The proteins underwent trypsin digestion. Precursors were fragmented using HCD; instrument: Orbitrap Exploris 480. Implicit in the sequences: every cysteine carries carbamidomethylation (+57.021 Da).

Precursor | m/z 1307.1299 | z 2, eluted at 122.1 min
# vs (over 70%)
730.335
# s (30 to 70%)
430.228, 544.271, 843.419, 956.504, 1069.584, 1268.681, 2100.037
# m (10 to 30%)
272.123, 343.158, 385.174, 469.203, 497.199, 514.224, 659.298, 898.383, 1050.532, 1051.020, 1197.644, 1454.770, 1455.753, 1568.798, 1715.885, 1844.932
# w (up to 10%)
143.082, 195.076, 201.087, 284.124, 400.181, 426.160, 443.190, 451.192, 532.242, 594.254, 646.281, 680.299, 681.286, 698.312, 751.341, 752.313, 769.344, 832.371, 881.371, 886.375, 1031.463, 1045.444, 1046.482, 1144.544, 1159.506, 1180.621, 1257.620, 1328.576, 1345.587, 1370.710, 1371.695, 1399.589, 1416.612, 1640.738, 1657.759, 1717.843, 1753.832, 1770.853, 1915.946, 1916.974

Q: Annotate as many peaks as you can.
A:
m/z 143.082: b2
m/z 201.087: AE internal
m/z 272.123: b3
m/z 284.124: PGE internal
m/z 343.158: b4
m/z 400.181: b5
m/z 430.228: y4
m/z 497.199: b6-NH3
m/z 514.224: b6
m/z 532.242: PSAEF internal
m/z 544.271: y5
m/z 594.254: b7-NH3
m/z 646.281: PSAEFN internal
m/z 659.298: y6
m/z 680.299: b8-H2O
m/z 681.286: b8-NH3
m/z 698.312: b8
m/z 730.335: y7
m/z 751.341: b9-H2O
m/z 752.313: b9-NH3
m/z 769.344: b9
m/z 843.419: y8
m/z 881.371: b10-NH3
m/z 898.383: b10
m/z 956.504: y9
m/z 1045.444: b11
m/z 1050.532: y19^2
m/z 1069.584: y10
m/z 1159.506: b12
m/z 1180.621: y11-NH3
m/z 1197.644: y11
m/z 1268.681: y12
m/z 1345.587: b13
m/z 1399.589: b14-NH3
m/z 1416.612: b14
m/z 1454.770: y13
m/z 1568.798: y14
m/z 1640.738: b16-NH3
m/z 1657.759: b16
m/z 1715.885: y15
m/z 1753.832: b17-NH3
m/z 1770.853: b17
m/z 1844.932: y16
m/z 1915.946: y17
m/z 2100.037: y19

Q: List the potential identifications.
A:
1. AAEAGNPSAEFNWAQLLIADNPGEK (confidence 99%)

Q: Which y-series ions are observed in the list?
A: y4, y5, y6, y7, y8, y9, y10, y11, y12, y13, y14, y15, y16, y17 and y19.

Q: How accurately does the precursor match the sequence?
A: m/z calculated: 1307.1326. Resulting error: -2.1 ppm.